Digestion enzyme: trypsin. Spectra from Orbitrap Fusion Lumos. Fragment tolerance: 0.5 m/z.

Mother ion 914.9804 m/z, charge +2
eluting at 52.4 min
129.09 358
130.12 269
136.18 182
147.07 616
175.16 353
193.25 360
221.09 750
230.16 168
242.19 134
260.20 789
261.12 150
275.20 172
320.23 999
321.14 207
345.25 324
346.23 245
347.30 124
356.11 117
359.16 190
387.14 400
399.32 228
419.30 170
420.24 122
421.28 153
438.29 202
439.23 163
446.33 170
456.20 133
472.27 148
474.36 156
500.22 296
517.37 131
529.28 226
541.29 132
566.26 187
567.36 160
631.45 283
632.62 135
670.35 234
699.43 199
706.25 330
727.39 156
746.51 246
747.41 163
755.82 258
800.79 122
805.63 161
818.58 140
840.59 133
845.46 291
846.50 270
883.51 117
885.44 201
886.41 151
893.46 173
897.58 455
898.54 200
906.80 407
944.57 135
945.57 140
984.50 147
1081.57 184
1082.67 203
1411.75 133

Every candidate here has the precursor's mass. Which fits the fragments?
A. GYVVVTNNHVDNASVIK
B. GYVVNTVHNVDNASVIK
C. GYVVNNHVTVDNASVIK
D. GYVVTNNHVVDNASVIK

D
A count of matched b and y ions gives 15 for A, 15 for B, 16 for C and 19 for D.

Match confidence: very high
Marked peaks: 147.07 (y1); 260.20 (y2); 359.16 (y3); 446.33 (y4); 517.37 (y5); 631.45 (y6); 845.46 (y8); 944.57 (y9); 1081.57 (y10); 541.29 (y10^2); 706.25 (y13^2); 221.09 (b2); 320.23 (b3); 419.30 (b4); 885.44 (b8); 984.50 (b9); 129.09 (y1-H2O); 242.19 (y2-H2O); 500.22 (y5-NH3); 193.25 (a2); 746.51 (y7 or y14-H2O^2); 906.80 (precursor-NH3^2); 136.18 (imm. Y); 632.62 (y6+i)